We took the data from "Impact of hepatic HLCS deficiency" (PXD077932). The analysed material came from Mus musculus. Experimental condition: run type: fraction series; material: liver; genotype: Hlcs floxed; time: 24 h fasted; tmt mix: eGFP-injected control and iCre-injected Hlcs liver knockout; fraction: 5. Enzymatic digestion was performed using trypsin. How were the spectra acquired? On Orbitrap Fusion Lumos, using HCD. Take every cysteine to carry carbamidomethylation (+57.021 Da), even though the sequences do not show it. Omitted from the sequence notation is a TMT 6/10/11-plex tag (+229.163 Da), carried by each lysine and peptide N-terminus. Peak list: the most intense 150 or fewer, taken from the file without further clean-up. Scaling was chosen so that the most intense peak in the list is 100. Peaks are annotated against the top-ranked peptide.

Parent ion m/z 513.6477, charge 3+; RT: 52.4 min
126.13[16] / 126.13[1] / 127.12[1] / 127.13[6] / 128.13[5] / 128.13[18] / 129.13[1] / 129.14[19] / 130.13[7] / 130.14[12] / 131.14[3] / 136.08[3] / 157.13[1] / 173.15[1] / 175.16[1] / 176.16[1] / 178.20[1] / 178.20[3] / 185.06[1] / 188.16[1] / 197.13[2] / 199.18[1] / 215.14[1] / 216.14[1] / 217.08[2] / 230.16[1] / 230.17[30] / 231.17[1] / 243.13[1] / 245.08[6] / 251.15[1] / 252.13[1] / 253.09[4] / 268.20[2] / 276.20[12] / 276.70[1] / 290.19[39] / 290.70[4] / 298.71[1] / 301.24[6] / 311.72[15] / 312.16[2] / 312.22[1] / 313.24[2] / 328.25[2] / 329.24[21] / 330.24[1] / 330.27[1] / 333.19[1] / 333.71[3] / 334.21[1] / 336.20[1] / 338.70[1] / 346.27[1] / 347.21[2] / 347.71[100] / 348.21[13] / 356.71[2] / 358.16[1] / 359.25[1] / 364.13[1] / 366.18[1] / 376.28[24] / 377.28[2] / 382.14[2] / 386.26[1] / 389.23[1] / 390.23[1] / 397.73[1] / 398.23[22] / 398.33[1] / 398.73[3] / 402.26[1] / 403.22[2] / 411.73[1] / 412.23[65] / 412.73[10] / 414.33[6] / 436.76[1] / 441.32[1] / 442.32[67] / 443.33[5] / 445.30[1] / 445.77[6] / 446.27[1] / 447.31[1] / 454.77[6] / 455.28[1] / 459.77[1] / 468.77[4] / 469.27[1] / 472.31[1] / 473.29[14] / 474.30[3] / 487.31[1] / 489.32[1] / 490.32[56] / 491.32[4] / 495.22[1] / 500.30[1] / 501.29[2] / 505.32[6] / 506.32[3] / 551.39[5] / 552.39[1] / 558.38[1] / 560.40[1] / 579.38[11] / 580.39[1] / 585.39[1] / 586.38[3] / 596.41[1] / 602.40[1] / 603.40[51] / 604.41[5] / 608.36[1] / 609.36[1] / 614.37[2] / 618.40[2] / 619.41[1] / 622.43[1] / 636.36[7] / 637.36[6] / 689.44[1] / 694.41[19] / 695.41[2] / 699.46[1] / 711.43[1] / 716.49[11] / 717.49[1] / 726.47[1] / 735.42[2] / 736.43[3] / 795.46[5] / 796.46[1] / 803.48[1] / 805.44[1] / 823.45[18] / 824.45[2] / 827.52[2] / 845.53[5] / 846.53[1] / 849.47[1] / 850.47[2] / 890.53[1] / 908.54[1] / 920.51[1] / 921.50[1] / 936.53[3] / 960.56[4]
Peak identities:
- b4(2+), 347.71
- b2, 442.32
- b5(2+), 412.23
- y2, 490.32
- y3, 603.40
- b3(2+), 290.19
- whole tag, 230.17
- y1, 376.28
- b1, 329.24
- b4, 694.41
- reporter ion, 129.14
- reporter ion, 128.13
- b5, 823.45
- reporter ion, 126.13
- y2-17, 473.29
- b4(2+) isotope, 348.21
- reporter ion, 130.14
- b3, 579.38
- y4, 716.49
- b5(2+) isotope, 412.73
- reporter ion, 130.13
- reporter ion, 127.13
- a1, 301.24
- a2, 414.33
- int(DE), 245.08
- b2 isotope, 443.33
- reporter ion, 128.13
- a3, 551.39
- a5, 795.46
- y5, 845.53
- y3 isotope, 604.41
- int(HD), 253.09
- b6(2+), 468.77
- y2 isotope, 491.32
- y6, 960.56
- b3(2+) isotope, 290.70
- y3-17, 586.38
- y2-17 isotope, 474.30
- b6, 936.53
- reporter ion, 131.14
- b5-18(2+), 403.22
- int(HDE), 382.14
- y5-18, 827.52
- y1 isotope, 377.28
- int(DE-28), 217.08
- b4 isotope, 695.41
- b5 isotope, 824.45
- a6, 908.54
- y4 isotope, 717.49
- int(LHD), 366.18
- int(HDE-18), 364.13
- y3-18, 585.39
- int(EI-28), 215.14
- b3 isotope, 580.39
- y2-18, 472.31
- int(DEI), 358.16
- b4-18(2+), 338.70
- int(EI), 243.13
- reporter ion, 129.13
- b1 isotope, 330.24
- reporter ion, 127.12
- int(LH), 251.15
- b6-18(2+), 459.77
- int(LHDE), 495.22
- y4-17, 699.46
- a3 isotope, 552.39
- b6(2+) isotope, 469.27
- a5 isotope, 796.46
- y1-17, 359.25
- b5-18, 805.44
- whole tag isotope, 231.17
- y5 isotope, 846.53
- reporter ion, 126.13
Candidate sequences: {"VLHDEILNK": 0.99}
PTMs: only the fixed ones; Calculated monoisotopic mass: 1537.9234 Da; Matched intensity: 82%; Bond coverage: 8 of 8; Source protein: UDP-N-acetylglucosamine transporter (Slc35a3, Q8R1T4); Neutral mass: 1537.921 Da; Order not fixed by the main ion series: none